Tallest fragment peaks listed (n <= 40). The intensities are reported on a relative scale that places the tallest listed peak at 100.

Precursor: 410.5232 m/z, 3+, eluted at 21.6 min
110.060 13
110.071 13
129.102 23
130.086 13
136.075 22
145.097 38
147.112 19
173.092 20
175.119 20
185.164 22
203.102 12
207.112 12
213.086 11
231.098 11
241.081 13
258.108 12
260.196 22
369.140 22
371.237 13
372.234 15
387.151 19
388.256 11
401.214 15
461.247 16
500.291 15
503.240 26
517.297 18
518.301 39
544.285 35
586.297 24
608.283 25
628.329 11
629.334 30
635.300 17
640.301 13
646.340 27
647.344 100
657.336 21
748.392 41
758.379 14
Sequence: SM[Oxidation]GAQVHPC[Carbamidomethyl]AR, 90%
PTMs: oxidation on M2 and carbamidomethylation on C9; Mass error: +3.0 ppm; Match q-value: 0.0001; From protein: Probable DNA polymerase III subunit delta (holA, P71730); Position in protein: 116-126; Observed mass: 1228.548 Da; Stretches of unproven order: S1-V6, P8-A10
Ions assigned: y1 175.12, y4 503.24, y5 640.30, imm. H 110.07

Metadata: The sample under study is from Mycobacterium tuberculosis H37Rv. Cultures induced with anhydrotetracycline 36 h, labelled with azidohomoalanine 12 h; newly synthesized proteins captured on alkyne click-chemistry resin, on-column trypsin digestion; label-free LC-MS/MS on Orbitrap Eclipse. enzyme=trypsin. Recorded on Orbitrap Eclipse.